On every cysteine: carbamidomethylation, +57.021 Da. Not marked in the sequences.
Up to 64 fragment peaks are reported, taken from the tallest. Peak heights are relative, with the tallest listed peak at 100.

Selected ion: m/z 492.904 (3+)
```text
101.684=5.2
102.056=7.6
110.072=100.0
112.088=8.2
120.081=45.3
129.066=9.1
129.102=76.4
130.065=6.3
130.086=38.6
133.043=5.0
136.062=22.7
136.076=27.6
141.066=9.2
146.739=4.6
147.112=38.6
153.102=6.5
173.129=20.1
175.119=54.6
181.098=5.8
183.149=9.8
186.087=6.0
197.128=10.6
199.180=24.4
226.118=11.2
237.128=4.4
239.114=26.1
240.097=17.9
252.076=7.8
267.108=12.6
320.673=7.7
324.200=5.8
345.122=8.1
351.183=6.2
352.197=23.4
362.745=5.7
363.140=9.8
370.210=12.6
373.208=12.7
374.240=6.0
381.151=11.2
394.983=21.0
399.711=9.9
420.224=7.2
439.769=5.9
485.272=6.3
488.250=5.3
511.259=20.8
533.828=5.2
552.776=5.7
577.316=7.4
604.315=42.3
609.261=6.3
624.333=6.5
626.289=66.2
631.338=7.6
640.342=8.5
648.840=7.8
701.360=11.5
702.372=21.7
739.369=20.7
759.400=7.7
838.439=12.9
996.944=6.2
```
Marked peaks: 129.102 -> y1-H2O, 130.086 -> y1-NH3, 133.043 -> immonium C(cam), 147.112 -> y1, 239.114 -> b2-H2O, 240.097 -> b2-NH3, 345.122 -> internal PSC, 351.183 -> y6++, 352.197 -> b3-H2O, 370.210 -> b3, 420.224 -> y3, 577.316 -> b5-H2O, 604.315 -> y5, 701.360 -> y6
Peptide call: QQLPQT(ph)PPSCLK
Certainty: fairly high, 90%
Modified residues: phosphorylation on T6
Calculated monoisotopic mass: 1475.6844 Da
Matched intensity: 31%
Bond coverage: 5 of 11
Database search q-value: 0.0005
Protein match: pre-rRNA 2'-O-ribose RNA methyltransferase FTSJ3 (FTSJ3, Q8IY81)
Taxon: Homo sapiens
Observed mass: 1475.690 Da

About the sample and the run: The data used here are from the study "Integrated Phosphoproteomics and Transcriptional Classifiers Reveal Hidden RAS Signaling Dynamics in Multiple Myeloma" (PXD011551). Sample from Homo sapiens. Recorded for this sample: health: multiple myeloma; strain: AMO-1; extract: phosphopeptide enrichment (Fe3+-IMAC). The protease here was trypsin. Fragmentation was carried out by HCD, with Q Exactive Plus as the instrument.